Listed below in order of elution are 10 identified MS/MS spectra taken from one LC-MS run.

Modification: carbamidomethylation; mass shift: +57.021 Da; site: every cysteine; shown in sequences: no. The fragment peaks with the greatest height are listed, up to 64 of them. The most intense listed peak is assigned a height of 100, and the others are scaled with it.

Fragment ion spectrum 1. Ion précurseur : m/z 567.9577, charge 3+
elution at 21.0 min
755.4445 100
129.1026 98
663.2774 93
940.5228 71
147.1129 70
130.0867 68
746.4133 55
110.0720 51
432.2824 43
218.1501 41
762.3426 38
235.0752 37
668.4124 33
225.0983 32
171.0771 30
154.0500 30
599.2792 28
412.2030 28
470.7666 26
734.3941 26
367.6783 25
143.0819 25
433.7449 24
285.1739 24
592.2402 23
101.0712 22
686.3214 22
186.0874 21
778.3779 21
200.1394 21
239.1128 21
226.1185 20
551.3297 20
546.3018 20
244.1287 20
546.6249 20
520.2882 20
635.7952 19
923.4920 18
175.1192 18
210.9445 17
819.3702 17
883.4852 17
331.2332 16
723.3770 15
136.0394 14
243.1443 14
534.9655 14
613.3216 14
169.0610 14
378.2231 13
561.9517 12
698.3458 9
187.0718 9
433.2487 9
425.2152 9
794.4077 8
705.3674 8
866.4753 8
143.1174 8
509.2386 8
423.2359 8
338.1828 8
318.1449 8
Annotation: imm. Q (101.0712); imm. H (110.0720); y1-H2O (129.1026); y1-NH3 (130.0867); y1 (147.1129); b2-CH4SO (171.0771); int. GQ (186.0874); int. DA (187.0718); y2-H2O (200.1394); y2 (218.1501); b2 (235.0752); b4++ (239.1128); int. NK (243.1443); int. KD (244.1287); y5++ (285.1739); y3 (331.2332); int. VHT (338.1828); y7++ (378.2231); int. HTIA (423.2359); int. SVHT (425.2152); y4 (432.2824); y8-H2O++ (433.2487); y8-NH3++ (433.7449); y9++ (470.7666); y10++ (520.2882); prec-CH4SO+++ (546.6249); y5-H2O (551.3297); prec-H2O+++ (561.9517); b5 (592.2402); b6-CH4SO (599.2792); y12++ (613.3216); b12++ (635.7952); b6 (663.2774); y6 (668.4124); b13++ (686.3214); b7-CH4SO (698.3458); y14++ (734.3941); y7 (755.4445); b7 (762.3426); b15++ (778.3779); b8 (819.3702); y8-NH3 (866.4753); y8 (883.4852); y9-NH3 (923.4920); y9 (940.5228)
Proposed peptides:
1) SM(ox)NKDAVGQSVHTIAK, 0.99
Explained intensity: 78%; Source protein: Succinate-semialdehyde dehydrogenase (NAD(P)+) (sucD, Q185L7); Protein positions: 297-312; Observed mass: 1700.851 Da

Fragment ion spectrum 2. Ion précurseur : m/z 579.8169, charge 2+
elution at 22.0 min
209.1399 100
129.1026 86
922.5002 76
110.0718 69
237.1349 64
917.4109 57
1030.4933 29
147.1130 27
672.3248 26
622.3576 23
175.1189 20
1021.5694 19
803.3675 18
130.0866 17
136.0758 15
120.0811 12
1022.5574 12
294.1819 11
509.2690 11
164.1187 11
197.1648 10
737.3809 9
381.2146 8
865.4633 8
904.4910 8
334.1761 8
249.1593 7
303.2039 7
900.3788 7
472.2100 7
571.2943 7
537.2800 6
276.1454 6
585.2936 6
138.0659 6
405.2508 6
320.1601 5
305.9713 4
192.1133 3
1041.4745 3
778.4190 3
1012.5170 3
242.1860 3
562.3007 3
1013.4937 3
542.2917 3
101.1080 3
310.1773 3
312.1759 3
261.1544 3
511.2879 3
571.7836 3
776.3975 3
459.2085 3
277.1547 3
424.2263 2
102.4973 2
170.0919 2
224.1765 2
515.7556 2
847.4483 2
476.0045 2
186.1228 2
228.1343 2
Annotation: imm. K (101.1080); imm. H (110.0718); imm. F (120.0811); y1-H2O (129.1026); y1-NH3 (130.0866); y1 (147.1130); int. GK (186.1228); a2 (209.1399); b2 (237.1349); b3-H2O (276.1454); y2-NH3 (277.1547); y2 (294.1819); y3 (381.2146); b9-H2O++ (424.2263); y5 (509.2690); y10++ (511.2879); b5 (537.2800); y6 (622.3576); y7 (737.3809); b8 (778.4190); b9-H2O (847.4483); b9 (865.4633); y9-H2O (904.4910); y9 (922.5002); b10 (1012.5170); y10 (1021.5694)
Proposed peptides:
1) HVGKDIGASFK, 0.99
Explained intensity: 65%; Source protein: UPF0145 protein CD630_17110 (CD630_17110, Q186R7); Protein positions: 30-40; Observed mass: 1157.619 Da

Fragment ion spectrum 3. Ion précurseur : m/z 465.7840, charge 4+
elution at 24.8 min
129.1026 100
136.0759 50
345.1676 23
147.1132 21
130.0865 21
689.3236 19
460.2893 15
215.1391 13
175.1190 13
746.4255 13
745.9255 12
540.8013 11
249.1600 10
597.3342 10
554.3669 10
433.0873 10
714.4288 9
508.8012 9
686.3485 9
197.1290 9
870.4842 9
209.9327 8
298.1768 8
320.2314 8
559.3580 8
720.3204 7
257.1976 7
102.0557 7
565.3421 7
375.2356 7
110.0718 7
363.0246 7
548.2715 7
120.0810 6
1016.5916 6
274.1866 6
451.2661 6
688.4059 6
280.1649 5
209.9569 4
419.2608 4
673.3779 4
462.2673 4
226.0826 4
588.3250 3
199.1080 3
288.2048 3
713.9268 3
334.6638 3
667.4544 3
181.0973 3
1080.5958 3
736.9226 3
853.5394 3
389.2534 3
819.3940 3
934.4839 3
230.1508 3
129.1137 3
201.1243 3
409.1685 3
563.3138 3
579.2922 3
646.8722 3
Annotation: imm. E (102.0557); y1-H2O (129.1026); imm. R (129.1137); y1-NH3 (130.0865); imm. Y (136.0759); y1 (147.1132); y2-H2O (257.1976); int. PTV-H2O (280.1649); int. PTV (298.1768); y8-CH4SO++ (508.8012); y8++ (540.8013); y9-CH4SO++ (565.3421); y9++ (597.3342); y10++ (646.8722); b6 (667.4544); y12-CH4SO++ (713.9268); b12++ (736.9226); y12++ (745.9255); y12++ isotope (746.4255); y8-CH4SO (1016.5916); y8 (1080.5958)
Proposed peptides:
1) IKKPTVIYM(ox)ERPLKK, 0.90
Explained intensity: 51%; Source protein: Tetracycline resistance protein Tn5397 (tetM, Q188V1); Protein positions: 413-427; Observed mass: 1859.107 Da

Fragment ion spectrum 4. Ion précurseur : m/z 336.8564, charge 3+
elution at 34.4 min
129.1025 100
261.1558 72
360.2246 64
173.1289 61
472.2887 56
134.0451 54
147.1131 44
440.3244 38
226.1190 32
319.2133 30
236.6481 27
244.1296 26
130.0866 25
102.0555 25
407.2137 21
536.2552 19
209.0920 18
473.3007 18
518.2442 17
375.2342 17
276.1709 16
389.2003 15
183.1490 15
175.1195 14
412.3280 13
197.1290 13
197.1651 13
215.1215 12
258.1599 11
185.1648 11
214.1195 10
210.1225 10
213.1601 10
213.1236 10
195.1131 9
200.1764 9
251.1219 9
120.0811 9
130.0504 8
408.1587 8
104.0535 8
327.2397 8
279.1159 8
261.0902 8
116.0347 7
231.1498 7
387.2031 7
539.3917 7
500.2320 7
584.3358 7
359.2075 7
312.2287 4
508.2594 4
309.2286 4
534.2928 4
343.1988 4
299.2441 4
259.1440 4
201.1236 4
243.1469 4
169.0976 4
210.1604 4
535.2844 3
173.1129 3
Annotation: imm. E (102.0555); imm. M (104.0535); imm. F (120.0811); y1-H2O (129.1025); y1-NH3 (130.0866); y1 (147.1131); y2-H2O (243.1469); y2-NH3 (244.1296); b2-H2O (258.1599); b2-NH3 (259.1440); y2 (261.1558); b2 (276.1709); y3-NH3 (343.1988); y3 (360.2246); b3-H2O (389.2003); b3 (407.2137); int. FME (408.1587); a4 (508.2594); b4-H2O (518.2442); b4 (536.2552); y5-H2O (584.3358)
Proposed peptides:
1) KFMEIVNK, 0.99
Explained intensity: 45%; Source protein: Aminotransferase (CD630_36640, Q181R8); Protein positions: 189-196; Observed mass: 1007.547 Da

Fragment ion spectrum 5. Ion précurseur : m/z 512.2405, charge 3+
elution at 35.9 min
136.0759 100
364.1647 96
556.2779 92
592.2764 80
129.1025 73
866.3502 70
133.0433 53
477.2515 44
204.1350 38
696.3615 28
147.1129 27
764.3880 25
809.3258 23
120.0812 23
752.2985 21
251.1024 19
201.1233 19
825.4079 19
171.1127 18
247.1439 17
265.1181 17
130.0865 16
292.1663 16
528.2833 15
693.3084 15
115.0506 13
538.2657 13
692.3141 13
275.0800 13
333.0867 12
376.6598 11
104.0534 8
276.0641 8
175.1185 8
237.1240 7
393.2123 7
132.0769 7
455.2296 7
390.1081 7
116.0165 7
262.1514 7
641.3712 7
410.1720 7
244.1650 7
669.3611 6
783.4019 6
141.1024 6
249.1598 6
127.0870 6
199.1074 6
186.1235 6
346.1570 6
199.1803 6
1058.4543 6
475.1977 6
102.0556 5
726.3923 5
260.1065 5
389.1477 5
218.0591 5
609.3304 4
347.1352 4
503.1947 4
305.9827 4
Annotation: int. GG (115.0506); y1-H2O (129.1025); y1-NH3 (130.0865); imm. C(cam) (133.0433); imm. Y (136.0759); y1 (147.1129); int. IG (171.1127); y2-H2O (186.1235); y2 (204.1350); int. GC (218.0591); int. YT-CO (237.1240); int. YT (265.1181); int. GGC (275.0800); int. CD (276.0641); b2 (292.1663); int. GCD (333.0867); y3-H2O (346.1570); y3-NH3 (347.1352); y3 (364.1647); y6++ (376.6598); int. CDI (389.1477); int. GGCD (390.1081); b3 (393.2123); y4 (477.2515); a4 (528.2833); b4-H2O (538.2657); b4 (556.2779); y5 (592.2764); b5 (669.3611); b6 (726.3923); y6 (752.2985); b7 (783.4019); y7 (809.3258); y8 (866.3502); b9 (1058.4543)
Proposed peptides:
1) KYTYIGGCDICGK, 0.99
Explained intensity: 76%; Source protein: Iron-sulfur cluster-binding protein (CD630_33250, Q180H0); Protein positions: 227-239; Observed mass: 1533.700 Da

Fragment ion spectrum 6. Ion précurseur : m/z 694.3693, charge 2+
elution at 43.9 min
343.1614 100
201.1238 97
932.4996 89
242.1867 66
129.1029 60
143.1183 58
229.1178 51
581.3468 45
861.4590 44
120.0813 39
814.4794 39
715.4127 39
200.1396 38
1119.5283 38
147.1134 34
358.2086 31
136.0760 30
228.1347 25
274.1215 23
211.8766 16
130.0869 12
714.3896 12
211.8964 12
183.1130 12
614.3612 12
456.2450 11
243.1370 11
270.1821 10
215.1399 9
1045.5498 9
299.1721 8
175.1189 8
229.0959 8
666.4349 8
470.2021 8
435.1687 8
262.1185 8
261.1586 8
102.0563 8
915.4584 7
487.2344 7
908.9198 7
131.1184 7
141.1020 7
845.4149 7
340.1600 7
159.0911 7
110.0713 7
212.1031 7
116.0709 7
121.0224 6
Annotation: imm. F (120.0813); y1-H2O (129.1029); y1-NH3 (130.0869); y1 (147.1134); int. IN-CO (200.1396); a2 (201.1238); int. PN (212.1031); int. IN (228.1347); b2 (229.1178); y2 (261.1586); int. FN (262.1185); int. NIA (299.1721); b3 (343.1614); y3 (358.2086); b4 (456.2450); y6 (714.3896); y7 (861.4590); y8 (932.4996)
Proposed peptides:
1) DINIAFNNKPNK, 0.99
Explained intensity: 55%; Source protein: ABC-type transport system, permease (CD630_16150, Q186H0); Protein positions: 57-68; Observed mass: 1386.724 Da

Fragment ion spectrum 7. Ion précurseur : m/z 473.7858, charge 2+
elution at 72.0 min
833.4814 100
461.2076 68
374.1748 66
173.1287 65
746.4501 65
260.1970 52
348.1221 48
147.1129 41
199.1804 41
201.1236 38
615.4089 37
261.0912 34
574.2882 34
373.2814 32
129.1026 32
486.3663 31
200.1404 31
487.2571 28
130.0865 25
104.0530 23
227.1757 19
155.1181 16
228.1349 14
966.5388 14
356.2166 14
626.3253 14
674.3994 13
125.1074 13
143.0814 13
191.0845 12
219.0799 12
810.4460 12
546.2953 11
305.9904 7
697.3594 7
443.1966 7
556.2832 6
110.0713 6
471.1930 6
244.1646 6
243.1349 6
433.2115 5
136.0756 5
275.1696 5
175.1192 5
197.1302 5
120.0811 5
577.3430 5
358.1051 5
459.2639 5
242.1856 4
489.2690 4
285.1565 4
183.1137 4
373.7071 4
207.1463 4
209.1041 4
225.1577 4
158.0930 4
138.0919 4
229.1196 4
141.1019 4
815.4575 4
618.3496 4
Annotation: imm. M (104.0530); y1-H2O (129.1026); y1-NH3 (130.0865); y1 (147.1129); a2 (173.1287); b2-H2O (183.1137); int. SM-CO (191.0845); b2 (201.1236); int. SM (219.0799); y2-H2O (242.1856); int. EI (243.1349); y2 (260.1970); int. ME (261.0912); int. SME (348.1221); int. EII (356.2166); y3 (373.2814); int. MEI (374.1748); a4 (433.2115); b4-H2O (443.1966); b4 (461.2076); y4 (486.3663); int. MEII (487.2571); a5 (546.2953); b5-H2O (556.2832); b5 (574.2882); y5 (615.4089); y6 (746.4501); y7 (833.4814)
Proposed peptides:
1) LSMEIIIK, 0.99
Explained intensity: 74%; Source protein: Tetracycline resistance protein Tn5397 (tetM, Q188V1); Protein positions: 148-155; Observed mass: 945.557 Da
Probably co-isolated: IINIGVLAHVDAGK (3+, m/z 473.95): b2 (227.1757); y3 (275.1696); y5 (489.2690); y6 (626.3253); y7 (697.3594); y8 (810.4460); y10 (966.5388)

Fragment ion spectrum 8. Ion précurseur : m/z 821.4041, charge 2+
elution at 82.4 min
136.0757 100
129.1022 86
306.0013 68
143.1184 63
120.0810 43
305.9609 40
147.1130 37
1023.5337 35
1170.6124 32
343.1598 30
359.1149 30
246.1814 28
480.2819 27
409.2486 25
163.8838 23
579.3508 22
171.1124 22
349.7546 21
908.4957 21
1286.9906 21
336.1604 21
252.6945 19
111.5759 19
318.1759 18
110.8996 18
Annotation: imm. F (120.0810); y1-H2O (129.1022); imm. Y (136.0757); a2 (143.1184); y1 (147.1130); b2 (171.1124); y2 (246.1814); b4 (343.1598); y3 (409.2486); y4 (480.2819); y5 (579.3508); y8 (908.4957); y9 (1023.5337); y10 (1170.6124)
Proposed peptides:
1) IGGDEFDESIVAYVK, 0.99
Explained intensity: 66%; Source protein: Cell shape-determining protein MreB (mreB2, Q18B05); Protein positions: 193-207; Observed mass: 1640.794 Da

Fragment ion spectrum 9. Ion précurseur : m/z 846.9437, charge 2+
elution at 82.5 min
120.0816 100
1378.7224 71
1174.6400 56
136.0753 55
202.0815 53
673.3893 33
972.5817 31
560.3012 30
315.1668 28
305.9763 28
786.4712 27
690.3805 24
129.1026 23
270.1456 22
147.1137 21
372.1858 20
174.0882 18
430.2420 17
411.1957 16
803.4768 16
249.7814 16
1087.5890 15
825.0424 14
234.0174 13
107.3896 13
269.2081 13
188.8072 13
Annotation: imm. F (120.0816); y1-H2O (129.1026); y1 (147.1137); a2 (174.0882); b2 (202.0815); b3 (315.1668); b4 (372.1858); y5 (560.3012); y6 (673.3893); y7 (786.4712); y9 (972.5817); y10 (1087.5890); y11 (1174.6400); y13 (1378.7224)
Proposed peptides:
1) NSLGFSDSVIINDAIK, 0.99
Explained intensity: 67%; Source protein: Sulfatase (CD630_02120, Q18CV3); Protein positions: 417-432; Observed mass: 1691.873 Da

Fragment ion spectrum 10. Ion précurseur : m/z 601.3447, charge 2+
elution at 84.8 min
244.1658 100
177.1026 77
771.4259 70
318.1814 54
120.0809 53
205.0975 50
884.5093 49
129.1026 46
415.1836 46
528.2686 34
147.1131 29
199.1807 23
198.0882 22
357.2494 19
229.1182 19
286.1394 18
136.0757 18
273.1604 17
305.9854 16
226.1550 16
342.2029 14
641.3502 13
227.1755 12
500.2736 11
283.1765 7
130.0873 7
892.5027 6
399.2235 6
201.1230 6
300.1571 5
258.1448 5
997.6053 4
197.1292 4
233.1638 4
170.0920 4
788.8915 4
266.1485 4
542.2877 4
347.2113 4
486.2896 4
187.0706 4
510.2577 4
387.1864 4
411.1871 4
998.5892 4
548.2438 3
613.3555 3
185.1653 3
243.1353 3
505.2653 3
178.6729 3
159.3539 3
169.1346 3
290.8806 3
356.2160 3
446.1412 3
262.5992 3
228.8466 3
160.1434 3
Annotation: imm. F (120.0809); y1-H2O (129.1026); y1-NH3 (130.0873); y1 (147.1131); a2 (177.1026); int. GE (187.0706); int. IL-CO (199.1807); int. EV-CO (201.1230); b2 (205.0975); y2-H2O (226.1550); int. IL (227.1755); int. EV (229.1182); int. EI (243.1353); y2 (244.1658); int. GEV (286.1394); int. LGE (300.1571); b3 (318.1814); int. VEI (342.2029); y3 (357.2494); int. LGEV (399.2235); int. GEVE (415.1836); y4 (486.2896); y7 (771.4259); y8 (884.5093)
Proposed peptides:
1) GFILGEVEIPK, 0.99
Explained intensity: 75%; Source protein: Thiamine diphosphokinase (CD630_12150, Q18B79); Protein positions: 149-159; Observed mass: 1200.675 Da

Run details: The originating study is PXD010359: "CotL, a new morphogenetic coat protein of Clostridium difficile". Organism: Clostridioides difficile 630. Sample details: strain: 630; material: spores; extract: total spore proteins, urea 8 M. The digestion used trypsin. Instrument and fragmentation method: Q Exactive HF, HCD.